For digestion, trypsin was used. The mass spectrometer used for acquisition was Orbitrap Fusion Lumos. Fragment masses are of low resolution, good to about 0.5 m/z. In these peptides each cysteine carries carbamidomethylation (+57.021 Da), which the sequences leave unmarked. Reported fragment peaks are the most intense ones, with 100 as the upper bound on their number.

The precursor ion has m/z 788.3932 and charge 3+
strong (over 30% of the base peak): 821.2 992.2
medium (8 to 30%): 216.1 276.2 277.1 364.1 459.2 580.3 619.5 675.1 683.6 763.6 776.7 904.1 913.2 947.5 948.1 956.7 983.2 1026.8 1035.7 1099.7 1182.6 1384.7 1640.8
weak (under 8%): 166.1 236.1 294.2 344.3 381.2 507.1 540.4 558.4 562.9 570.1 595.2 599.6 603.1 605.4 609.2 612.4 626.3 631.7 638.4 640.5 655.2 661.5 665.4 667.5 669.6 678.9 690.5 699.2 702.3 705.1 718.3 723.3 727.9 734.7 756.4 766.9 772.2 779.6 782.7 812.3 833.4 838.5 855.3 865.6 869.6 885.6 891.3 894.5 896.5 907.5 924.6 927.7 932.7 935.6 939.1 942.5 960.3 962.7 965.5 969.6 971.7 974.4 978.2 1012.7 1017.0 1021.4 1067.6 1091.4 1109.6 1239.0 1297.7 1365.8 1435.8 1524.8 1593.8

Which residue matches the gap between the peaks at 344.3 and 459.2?
The interval measures 114.9 and matches aspartate (D), residue mass 115.0.

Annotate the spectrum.
166.1 -> y1; 294.2 -> y2; 381.2 -> y3; 723.3 -> y7; 344.3 -> b4; 459.2 -> b5; 756.4 -> b8; 562.9 -> b11++; 619.5 -> b12++; 1365.8 -> b13; 683.6 -> b13++; 763.6 -> b14++; 1640.8 -> b15; 821.2 -> b15++; 869.6 -> b16++; 580.3 -> b16+++; 913.2 -> b17++; 956.7 -> b18++; 992.2 -> b19++; 1035.7 -> b20++; 1099.7 -> b21++; 276.2 -> y2-H2O; 277.1 -> y2-NH3; 364.1 -> y3-NH3; 904.1 -> b17-H2O++; 947.5 -> b18-H2O++; 983.2 -> b19-H2O++; 1026.8 -> b20-H2O++

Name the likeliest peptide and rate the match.
GAKSDPSIVRLLQCDPSSASQF [0.99]

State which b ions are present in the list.
b4, b5, b8, b11, b12, b13, b14, b15, b16, b17, b18, b19, b20 and b21.

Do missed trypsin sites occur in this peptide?
Yes; the enzyme missed 2, after K3 and R10.

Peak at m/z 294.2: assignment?
The ion observed at m/z 294.2 is y2. It represents the last 2 residues (QF), charge 1+.